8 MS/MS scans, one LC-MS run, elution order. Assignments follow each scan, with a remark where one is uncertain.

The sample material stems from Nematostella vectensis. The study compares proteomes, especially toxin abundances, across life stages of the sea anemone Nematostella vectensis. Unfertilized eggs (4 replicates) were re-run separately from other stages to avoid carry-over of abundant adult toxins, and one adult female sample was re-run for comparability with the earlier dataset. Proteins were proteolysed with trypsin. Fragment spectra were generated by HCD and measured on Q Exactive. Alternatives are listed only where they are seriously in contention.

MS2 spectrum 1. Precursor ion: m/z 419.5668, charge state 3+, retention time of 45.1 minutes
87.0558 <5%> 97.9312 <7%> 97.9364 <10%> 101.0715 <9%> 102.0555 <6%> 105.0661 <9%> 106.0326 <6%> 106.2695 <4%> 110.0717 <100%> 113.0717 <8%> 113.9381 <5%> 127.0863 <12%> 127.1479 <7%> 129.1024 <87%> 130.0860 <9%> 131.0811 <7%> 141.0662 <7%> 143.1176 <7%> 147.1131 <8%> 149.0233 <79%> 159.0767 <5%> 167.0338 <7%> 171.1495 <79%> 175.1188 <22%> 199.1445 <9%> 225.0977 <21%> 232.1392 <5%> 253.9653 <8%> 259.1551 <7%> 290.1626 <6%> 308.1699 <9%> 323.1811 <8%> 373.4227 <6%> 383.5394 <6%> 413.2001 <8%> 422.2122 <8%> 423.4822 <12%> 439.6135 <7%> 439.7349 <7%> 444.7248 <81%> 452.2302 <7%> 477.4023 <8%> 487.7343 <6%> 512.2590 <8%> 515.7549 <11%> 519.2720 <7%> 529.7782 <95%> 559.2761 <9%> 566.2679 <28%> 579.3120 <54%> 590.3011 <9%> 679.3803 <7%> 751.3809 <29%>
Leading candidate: VVGLHK[Carbamidomethyl]NGYGR
Assignment confidence: 75%
Peak identities: 87.06 [immonium N] | 110.07 [immonium H] | 171.15 [a2] | 175.12 [y1] | 199.14 [b2] | 232.14 [y2] | 308.17 [int GLH] | 323.18 [int HK[Carbamidomethyl]] | 444.72 [y7(2+)] | 529.78 [y9(2+)] | 566.27 [y5] | 579.31 [y10(2+)] | 751.38 [y6]

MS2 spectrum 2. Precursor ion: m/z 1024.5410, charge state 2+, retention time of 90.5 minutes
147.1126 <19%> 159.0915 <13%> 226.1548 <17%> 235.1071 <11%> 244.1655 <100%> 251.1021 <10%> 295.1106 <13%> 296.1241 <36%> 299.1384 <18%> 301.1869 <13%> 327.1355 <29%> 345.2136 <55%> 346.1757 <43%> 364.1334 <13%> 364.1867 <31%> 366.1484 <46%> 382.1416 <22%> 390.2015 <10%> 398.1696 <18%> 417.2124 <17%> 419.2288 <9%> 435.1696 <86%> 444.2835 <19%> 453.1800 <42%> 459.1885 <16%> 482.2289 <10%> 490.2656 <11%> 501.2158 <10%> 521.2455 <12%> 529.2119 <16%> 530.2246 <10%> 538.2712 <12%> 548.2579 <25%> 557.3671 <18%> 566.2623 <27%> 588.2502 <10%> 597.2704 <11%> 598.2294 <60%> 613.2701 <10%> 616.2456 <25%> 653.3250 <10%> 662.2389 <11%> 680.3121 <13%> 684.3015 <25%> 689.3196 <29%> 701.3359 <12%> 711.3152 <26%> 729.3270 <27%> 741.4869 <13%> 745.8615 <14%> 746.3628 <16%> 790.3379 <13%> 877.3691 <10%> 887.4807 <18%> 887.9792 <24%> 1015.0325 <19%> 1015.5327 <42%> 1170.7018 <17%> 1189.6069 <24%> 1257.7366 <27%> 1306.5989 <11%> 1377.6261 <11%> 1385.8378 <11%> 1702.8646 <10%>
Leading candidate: WSSGEDKSGSTAIALLVTPK picked at isotope +1
Assignment confidence: 99%
Stretches of unproven order: W1-S2, S3-D6, G9-I13
Peak identities: 147.11 [y1] | 159.09 [immonium W] | 226.15 [y2-H2O] | 244.17 [y2] | 345.21 [y3] | 444.28 [y4] | 529.21 [b5-H2O] | 557.37 [y5] | 588.25 [b12-H2O(2+)] | 662.24 [b6] | 680.31 [b14-H2O(2+)] | 689.32 [b14(2+)] | 741.49 [y7] | 745.86 [b15(2+)] | 746.36 [b15(2+) M+1] | 790.34 [b7] | 877.37 [b8] | 887.48 [y18(2+)] | 887.98 [y18(2+) M+1] | 1015.03 [prec-H2O(2+)] | 1015.53 [prec-NH3(2+)] | 1170.70 [y12] | 1257.74 [y13] | 1306.60 [b13] | 1377.63 [b14] | 1385.84 [y14] | 1702.86 [b17]

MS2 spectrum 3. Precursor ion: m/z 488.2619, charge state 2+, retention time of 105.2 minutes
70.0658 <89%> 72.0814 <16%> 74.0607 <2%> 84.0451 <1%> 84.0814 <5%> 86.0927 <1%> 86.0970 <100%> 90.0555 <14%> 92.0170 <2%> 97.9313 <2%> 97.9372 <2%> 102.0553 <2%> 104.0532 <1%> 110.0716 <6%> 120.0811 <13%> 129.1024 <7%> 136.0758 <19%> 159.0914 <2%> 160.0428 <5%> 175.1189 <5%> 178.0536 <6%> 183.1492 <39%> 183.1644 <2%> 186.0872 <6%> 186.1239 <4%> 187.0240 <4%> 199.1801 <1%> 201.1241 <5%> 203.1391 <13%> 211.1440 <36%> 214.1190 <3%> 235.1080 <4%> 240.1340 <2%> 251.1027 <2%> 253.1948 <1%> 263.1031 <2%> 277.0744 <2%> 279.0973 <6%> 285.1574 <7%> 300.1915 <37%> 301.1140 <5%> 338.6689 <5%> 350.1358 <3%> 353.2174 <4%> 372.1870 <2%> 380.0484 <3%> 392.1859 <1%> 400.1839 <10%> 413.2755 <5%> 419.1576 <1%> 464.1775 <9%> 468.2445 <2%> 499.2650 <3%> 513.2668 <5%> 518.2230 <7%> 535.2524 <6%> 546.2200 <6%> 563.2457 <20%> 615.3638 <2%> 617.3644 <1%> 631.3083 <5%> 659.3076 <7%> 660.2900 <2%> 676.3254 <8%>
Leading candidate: YDANVLPLA
Assignment confidence: 99%
Stretches of unproven order: Y1-D2
Peak identities: 70.07 [immonium P] | 72.08 [immonium V] | 86.10 [immonium L/I] | 90.06 [y1] | 136.08 [immonium Y] | 183.15 [int LP-CO] | 186.09 [int AN] | 186.12 [int NV-CO] | 203.14 [y2] | 211.14 [int LP] | 214.12 [int NV] | 251.10 [a2] | 279.10 [b2] | 285.16 [int ANV] | 300.19 [y3] | 301.11 [int DAN] | 350.14 [b3] | 400.18 [int DANV] | 413.28 [y4] | 464.18 [b4] | 535.25 [a5] | 546.22 [b5-NH3] | 563.25 [b5] | 659.31 [b6-NH3] | 676.33 [b6]

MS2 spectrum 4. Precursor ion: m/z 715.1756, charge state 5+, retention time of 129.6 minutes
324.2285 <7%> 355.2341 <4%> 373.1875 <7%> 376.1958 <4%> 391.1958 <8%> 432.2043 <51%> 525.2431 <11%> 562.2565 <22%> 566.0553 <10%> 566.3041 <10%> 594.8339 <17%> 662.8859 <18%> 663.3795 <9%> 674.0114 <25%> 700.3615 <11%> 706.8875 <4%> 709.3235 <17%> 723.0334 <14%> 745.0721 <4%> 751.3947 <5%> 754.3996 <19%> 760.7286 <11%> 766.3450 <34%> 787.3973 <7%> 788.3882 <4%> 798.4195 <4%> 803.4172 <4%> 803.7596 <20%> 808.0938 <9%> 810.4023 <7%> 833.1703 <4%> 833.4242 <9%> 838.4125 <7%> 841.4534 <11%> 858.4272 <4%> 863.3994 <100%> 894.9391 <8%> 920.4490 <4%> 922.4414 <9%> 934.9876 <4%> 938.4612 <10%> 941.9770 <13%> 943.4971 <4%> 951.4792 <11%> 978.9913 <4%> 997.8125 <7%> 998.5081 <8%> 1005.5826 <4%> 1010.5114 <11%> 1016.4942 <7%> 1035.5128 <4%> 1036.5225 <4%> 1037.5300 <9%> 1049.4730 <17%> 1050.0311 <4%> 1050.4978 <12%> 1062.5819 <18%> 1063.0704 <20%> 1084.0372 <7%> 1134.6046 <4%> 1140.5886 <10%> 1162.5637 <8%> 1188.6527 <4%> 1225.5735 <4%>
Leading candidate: KLPLIFHVNWFRLDNTEHFLWPGFGENSR picked at isotope +2
Assignment confidence: 80%
Peak identities: 324.23 [int LPL] | 376.20 [y3] | 432.20 [y8(2+)] | 525.24 [y9(2+)] | 562.26 [y5] | 709.32 [y6] | 754.40 [b18(3+)] | 766.35 [y7] | 803.42 [b19(3+)] | 863.40 [y8] | 1049.47 [y9] | 1062.58 [b17(2+)] | 1162.56 [y10]

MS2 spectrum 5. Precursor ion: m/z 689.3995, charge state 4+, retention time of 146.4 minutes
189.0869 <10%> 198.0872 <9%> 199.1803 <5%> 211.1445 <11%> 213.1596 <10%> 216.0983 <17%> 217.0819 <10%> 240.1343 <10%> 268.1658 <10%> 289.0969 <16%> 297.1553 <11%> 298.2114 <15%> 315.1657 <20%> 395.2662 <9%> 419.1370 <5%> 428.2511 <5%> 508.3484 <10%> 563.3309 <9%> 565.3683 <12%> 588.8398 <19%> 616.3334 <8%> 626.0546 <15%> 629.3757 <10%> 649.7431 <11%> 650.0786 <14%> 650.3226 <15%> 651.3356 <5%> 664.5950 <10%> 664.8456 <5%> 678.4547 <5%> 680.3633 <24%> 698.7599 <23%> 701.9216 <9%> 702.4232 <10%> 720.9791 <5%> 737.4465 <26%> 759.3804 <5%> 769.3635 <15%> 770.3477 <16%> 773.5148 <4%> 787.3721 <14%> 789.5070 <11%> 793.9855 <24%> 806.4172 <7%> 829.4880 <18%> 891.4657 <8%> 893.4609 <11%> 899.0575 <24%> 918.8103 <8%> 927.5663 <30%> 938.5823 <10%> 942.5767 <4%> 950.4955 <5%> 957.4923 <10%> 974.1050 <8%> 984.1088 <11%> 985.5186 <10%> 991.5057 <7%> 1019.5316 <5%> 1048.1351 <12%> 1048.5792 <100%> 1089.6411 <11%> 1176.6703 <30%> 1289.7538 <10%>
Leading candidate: NTVIAC[Carbamidomethyl]GALGPLLALIKPSTSIQFLR picked at isotope +1
Assignment confidence: 99%
Stretches of unproven order: N1-T2, A5-C6, G7-A8, P11-L12, P18-I22, Q23-R26
Peak identities: 189.09 [int ST] | 198.09 [b2-H2O] | 211.14 [int PL] | 213.16 [int VI] | 216.10 [b2] | 268.17 [int LGP] | 289.10 [int AC[Carbamidomethyl]G] | 297.16 [b3-H2O] | 298.21 [int LLA] | 315.17 [b3] | 395.27 [int PLLA] | 428.25 [b4] | 508.35 [int PLLAL] | 563.33 [y4] | 588.84 [y10(2+)] | 701.92 [y12(2+)] | 702.42 [y12(2+) M+1] | 737.45 [y13(2+)] | 759.38 [a8] | 769.36 [b8-H2O] | 770.35 [b8-NH3] | 787.37 [b8] | 793.99 [y14(2+)] | 899.06 [y16(2+)] | 927.57 [y17(2+)] | 957.49 [b10] | 984.11 [y18(2+)] | 1048.14 [y20(2+)] | 1048.58 [y9] | 1176.67 [y10] | 1289.75 [y11]

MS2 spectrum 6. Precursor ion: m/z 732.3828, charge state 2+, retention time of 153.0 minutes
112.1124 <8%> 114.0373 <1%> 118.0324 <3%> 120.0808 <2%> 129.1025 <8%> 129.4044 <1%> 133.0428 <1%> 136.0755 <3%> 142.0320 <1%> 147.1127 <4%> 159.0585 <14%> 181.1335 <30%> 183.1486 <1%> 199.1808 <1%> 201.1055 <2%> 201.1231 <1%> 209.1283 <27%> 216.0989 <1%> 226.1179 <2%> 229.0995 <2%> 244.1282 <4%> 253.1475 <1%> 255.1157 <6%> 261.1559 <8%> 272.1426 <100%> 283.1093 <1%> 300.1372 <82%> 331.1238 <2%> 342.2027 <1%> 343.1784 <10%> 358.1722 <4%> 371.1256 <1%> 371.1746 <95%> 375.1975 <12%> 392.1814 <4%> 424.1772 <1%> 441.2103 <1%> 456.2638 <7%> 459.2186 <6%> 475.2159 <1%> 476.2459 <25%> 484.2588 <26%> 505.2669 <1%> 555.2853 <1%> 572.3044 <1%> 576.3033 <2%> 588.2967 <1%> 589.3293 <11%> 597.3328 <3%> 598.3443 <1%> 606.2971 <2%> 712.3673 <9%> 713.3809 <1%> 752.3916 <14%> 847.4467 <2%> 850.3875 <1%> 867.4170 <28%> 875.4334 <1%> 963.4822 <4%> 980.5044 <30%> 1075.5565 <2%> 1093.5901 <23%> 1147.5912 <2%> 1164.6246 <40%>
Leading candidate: [Delta:H(2)C(2)]-C[Carbamidomethyl]LALLDYLTNNK
Assignment confidence: 90%
Stretches of unproven order: C1-L2
Peak identities: 129.10 [y1-H2O] | 133.04 [immonium C(cam)] | 136.08 [immonium Y] | 147.11 [y1] | 159.06 [a1] | 216.10 [int TN] | 244.13 [y2-NH3] | 261.16 [y2] | 272.14 [a2] | 300.14 [b2] | 342.20 [int LLD] | 343.18 [a3] | 358.17 [y3-NH3] | 371.17 [b3] | 375.20 [y3] | 392.18 [int LDY] | 456.26 [a4] | 459.22 [y4-NH3] | 476.25 [y4] | 484.26 [b4] | 505.27 [int LLDY] | 572.30 [y5-NH3] | 589.33 [y5] | 712.37 [b6] | 752.39 [y6] | 850.39 [y7-NH3] | 867.42 [y7] | 875.43 [b7] | 963.48 [y8-NH3] | 980.50 [y8] | 1093.59 [y9] | 1147.59 [y10-NH3] | 1164.62 [y10]

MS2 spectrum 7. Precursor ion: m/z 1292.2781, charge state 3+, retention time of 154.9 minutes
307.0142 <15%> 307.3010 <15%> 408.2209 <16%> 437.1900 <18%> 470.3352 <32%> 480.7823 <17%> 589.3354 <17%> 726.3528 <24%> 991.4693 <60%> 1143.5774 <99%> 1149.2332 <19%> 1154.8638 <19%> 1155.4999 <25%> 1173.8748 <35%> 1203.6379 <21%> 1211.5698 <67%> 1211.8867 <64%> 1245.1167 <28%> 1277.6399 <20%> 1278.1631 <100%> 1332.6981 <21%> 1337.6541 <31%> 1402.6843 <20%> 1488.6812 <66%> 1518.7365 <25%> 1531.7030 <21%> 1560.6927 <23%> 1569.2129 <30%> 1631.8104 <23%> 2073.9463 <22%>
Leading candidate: LELGPTQC[Carbamidomethyl]GDEWSDPELMALLDAELVHQFGNNFK picked at isotope +1
Assignment confidence: 60%
Peak identities: 408.22 [y3] | 726.35 [y6] | 991.47 [y8] | 1143.58 [y20(2+)] | 1203.64 [y10] | 1337.65 [y23(2+)] | 1518.74 [y13] | 1631.81 [y14]

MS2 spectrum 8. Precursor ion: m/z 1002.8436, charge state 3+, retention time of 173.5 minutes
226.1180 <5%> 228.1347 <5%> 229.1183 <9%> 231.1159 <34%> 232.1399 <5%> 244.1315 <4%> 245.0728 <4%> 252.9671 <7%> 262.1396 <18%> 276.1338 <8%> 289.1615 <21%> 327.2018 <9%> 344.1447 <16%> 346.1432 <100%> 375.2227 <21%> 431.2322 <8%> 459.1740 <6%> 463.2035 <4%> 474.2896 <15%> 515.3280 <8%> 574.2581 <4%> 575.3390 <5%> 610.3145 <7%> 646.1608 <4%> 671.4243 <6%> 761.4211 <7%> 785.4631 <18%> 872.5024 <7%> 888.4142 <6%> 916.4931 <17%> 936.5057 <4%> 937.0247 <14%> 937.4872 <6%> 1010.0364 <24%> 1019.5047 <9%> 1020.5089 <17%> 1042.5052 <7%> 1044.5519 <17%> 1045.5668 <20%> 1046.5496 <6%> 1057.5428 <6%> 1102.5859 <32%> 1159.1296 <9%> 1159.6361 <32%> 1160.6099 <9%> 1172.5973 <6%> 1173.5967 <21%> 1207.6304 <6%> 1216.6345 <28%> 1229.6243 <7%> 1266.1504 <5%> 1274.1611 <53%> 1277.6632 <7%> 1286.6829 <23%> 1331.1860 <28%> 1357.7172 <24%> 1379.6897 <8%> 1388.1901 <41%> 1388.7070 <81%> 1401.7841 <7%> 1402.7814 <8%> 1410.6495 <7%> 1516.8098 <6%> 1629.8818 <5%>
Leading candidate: MVDIDDLNAFELLDILREEWTVLDK picked at isotope +1
Assignment confidence: 99%
Stretches of unproven order: M1-V2, E11-L12, I15-R17, D24-K25
Peak identities: 228.13 [int LN] | 229.12 [int DI] | 231.12 [b2] | 244.13 [y2-H2O] | 262.14 [y2] | 344.14 [int DID] | 346.14 [b3] | 375.22 [y3] | 459.17 [int DIDD] | 474.29 [y4] | 574.26 [b5] | 575.34 [y5] | 761.42 [y6] | 936.51 [y15(2+)] | 1010.04 [y16(2+)] | 1019.50 [y8] | 1020.51 [y8 M+1] | 1045.57 [y17(2+)] | 1102.59 [y18(2+)] | 1159.13 [y19(2+)] | 1159.64 [y19(2+) M+1] | 1207.63 [y20-H2O(2+)] | 1216.63 [y20(2+)] | 1274.16 [y21(2+)] | 1379.69 [y23-NH3(2+)] | 1388.19 [y23(2+)] | 1401.78 [y11] | 1402.78 [y11 M+1] | 1516.81 [y12] | 1629.88 [y13]